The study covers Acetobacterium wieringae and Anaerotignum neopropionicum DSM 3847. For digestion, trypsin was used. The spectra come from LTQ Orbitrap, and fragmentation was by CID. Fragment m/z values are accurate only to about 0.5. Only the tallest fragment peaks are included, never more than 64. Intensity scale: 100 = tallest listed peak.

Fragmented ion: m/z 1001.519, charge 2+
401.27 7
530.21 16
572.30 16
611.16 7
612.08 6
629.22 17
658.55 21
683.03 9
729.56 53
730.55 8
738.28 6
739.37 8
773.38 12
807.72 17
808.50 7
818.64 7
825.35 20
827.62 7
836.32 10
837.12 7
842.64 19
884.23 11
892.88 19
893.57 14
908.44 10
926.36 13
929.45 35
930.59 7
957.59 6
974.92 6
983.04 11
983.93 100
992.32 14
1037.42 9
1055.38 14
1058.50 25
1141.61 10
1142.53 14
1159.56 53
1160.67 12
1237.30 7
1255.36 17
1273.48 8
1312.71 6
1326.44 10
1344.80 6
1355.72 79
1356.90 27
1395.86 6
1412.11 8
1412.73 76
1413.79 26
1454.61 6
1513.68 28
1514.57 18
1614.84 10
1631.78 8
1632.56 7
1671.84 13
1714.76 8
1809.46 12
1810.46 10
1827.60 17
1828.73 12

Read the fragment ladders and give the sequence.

The precursor ion (m/z 1001.519, charge 2+) has a neutral mass of 2001.023 Da.

Reading from the C-terminal end, the y series starts at water plus a proton (19.018):
y(n) 401.27: +382.25 = an unresolved gap
y(n) 530.21: +128.94 = E
y(n) 658.55: +128.34 = K/Q
y(n) 729.56: +71.01 = A
y(n) 842.64: +113.08 = L/I
y(n) 929.45: +86.81 = S
y(n) 1058.50: +129.05 = E
y(n) 1159.56: +101.06 = T
y(n) 1355.72: +196.16 = a gap, perhaps P + V
y(n) 1412.73: +57.01 = G
y(n) 1513.68: +100.95 = T
y(n) 1614.84: +101.16 = T
y(n) 1671.84: +57.00 = G
Interval from the last y ion to the full peptide (MH+): 330.19 = an unresolved gap

b ladder as read from the N-terminus, with a proton (1.007) as the base:
b(n) 1273.48: +1272.47 = an unresolved gap
b(n) 1344.80: +71.32 = A
b(n) 1714.76: +369.96 = an unresolved gap
Going from the last b ion to the whole peptide (MH+ minus water): 269.26 = a gap, perhaps L/I + R

Joining the ladders at b 1714.76 and y 401.27: 112.99 = L/I

Together the steps give [330.19]GTTG[196.16]TESLA(K/Q)EL[269.26], with each open stretch written as its mass. Any L could be I.

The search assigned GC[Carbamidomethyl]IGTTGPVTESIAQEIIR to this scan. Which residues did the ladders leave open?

The gap of 330.19 is GC[Carbamidomethyl]I, calculated 330.136.
The gap of 196.16 is PV, calculated 196.121.
The gap of 269.26 is IR, calculated 269.185.
Peptide mass: 2001.020 Da (calculated).

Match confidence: very high
Peaks accounted for: 401.27 y3 | 530.21 y4 | 658.55 y5 | 729.56 y6 | 842.64 y7 | 929.45 y8 | 1058.50 y9 | 1159.56 y10 | 1355.72 y12 | 1412.73 y13 | 1513.68 y14 | 1614.84 y15 | 1671.84 y16 | 836.32 y16^2 | 892.88 y17^2 | 1273.48 b13 | 1344.80 b14 | 1714.76 b17 | 1141.61 y10-H2O | 1395.86 y13-NH3 | 827.62 y16-H2O^2 | 572.30 b6-H2O | 629.22 b7-H2O | 926.36 b10-H2O | 1055.38 b11-H2O | 1326.44 b14-H2O | 1454.61 b15-H2O | 825.35 b9-H2O or y7-NH3 | 1142.53 b12-H2O or y10-NH3 | 992.32 prec-H2O^2 | 730.55 y6 M+1 | 930.59 y8 M+1 | 1160.67 y10 M+1 | 1356.90 y12 M+1 | 1413.79 y13 M+1 | 1514.57 y14 M+1